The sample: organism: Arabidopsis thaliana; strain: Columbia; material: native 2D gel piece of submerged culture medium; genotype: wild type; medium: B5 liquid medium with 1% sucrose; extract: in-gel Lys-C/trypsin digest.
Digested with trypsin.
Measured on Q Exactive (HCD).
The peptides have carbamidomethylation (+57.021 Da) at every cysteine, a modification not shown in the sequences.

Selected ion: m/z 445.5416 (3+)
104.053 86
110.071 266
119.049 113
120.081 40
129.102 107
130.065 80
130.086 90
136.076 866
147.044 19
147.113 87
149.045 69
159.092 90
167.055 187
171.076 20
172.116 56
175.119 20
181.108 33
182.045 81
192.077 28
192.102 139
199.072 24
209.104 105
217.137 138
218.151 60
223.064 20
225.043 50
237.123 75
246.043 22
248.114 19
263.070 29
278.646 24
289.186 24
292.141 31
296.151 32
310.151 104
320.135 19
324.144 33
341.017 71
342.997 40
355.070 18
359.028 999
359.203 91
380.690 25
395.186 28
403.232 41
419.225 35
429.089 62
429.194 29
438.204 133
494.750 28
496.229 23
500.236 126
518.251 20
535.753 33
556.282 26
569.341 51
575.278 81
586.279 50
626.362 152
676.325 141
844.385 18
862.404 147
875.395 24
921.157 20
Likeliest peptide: YTAHWTGDNAAK
Conf.: 0.99
Also possible: none in contention
Formula: C59H83N17O19; Theoretical neutral mass: 1333.6051 Da; Error: -1.6 ppm; Matched intensity: 43%; Cleavages seen: 11 of 11; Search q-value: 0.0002; Neutral mass: 1333.603 Da
Marked peaks: {"147.113": "y1", "218.151": "y2", "289.186": "y3", "403.232": "y4", "518.251": "y5", "575.278": "y6", "676.325": "y7", "862.404": "y8", "500.236": "y9^2+", "535.753": "y10^2+", "586.279": "y11^2+", "129.102": "y1-H2O", "130.086": "y1-NH3", "844.385": "y8-H2O", "237.123": "a2", "292.141": "internal-TAH-H2O", "310.151": "internal-TAH", "395.186": "internal-AHW", "496.229": "internal-TAHW", "110.071": "Imm-H", "136.076": "Imm-Y", "159.092": "Imm-W"}